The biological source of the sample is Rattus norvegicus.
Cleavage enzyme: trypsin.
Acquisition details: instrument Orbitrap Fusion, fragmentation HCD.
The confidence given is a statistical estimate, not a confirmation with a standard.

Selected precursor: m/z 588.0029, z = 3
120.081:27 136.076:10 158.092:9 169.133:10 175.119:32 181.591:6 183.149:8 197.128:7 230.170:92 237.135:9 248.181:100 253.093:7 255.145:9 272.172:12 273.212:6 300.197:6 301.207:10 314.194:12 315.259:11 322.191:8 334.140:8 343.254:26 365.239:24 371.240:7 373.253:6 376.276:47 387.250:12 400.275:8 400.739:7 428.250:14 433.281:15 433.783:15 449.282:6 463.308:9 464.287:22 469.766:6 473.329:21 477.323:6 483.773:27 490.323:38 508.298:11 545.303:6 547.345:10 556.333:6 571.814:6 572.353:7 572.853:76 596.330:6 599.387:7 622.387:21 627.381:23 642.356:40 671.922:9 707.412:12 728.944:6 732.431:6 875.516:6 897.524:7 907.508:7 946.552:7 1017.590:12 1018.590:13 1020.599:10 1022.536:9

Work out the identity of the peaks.
175.12 = y1 +R, 272.17 = y2 +P, 371.24 = y3 +V, 508.30 = y4 +H, 907.51 = y8, 1022.54 = y9 +D, 343.25 = b1 +(tmt)-I, 490.32 = b2 +F, 627.38 = b3 +H, 314.19 = b3²⁺, 428.25 = b5²⁺ +ID, 158.09 = y1-NH3, 255.15 = y2-NH3, 469.77 = b6-H2O²⁺, 315.26 = a1, 599.39 = a3, 120.08 = immonium F, 230.17 = tag ion

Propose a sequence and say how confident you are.
(tmt)-IFHIDTNALHVPR
ID confidence: 0.99
Other possibilities: none close

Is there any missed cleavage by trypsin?
It has none.